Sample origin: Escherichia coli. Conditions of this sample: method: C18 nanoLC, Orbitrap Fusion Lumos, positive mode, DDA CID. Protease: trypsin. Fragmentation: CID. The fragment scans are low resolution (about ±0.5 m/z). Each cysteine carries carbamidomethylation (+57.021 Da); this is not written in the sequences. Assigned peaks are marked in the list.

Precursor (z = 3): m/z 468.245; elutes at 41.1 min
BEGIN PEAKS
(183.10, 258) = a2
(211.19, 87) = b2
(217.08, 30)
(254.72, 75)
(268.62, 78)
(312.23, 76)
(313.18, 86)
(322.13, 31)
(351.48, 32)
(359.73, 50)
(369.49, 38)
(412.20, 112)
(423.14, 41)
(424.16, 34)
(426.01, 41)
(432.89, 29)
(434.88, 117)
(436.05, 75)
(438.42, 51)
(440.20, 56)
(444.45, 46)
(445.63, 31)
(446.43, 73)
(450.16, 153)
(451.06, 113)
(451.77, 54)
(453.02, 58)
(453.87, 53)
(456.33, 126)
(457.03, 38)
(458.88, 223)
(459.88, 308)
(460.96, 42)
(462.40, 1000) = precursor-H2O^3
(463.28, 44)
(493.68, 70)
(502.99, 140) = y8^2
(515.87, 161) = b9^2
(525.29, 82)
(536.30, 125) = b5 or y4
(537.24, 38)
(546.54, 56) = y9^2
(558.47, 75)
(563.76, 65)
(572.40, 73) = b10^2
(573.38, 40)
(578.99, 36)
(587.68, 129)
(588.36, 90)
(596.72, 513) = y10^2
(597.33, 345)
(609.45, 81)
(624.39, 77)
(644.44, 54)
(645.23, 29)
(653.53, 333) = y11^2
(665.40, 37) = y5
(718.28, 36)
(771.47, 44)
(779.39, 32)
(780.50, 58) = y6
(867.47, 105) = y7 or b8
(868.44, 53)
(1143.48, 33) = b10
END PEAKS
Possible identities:
1. PITSHSDEYLIK - 99%
PTMs: none | Formula: C63H99N15O21 | Monoisotopic mass: 1401.7140 Da | Bond coverage: 8 of 11 | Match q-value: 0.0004 | Precursor neutral mass: 1401.713 Da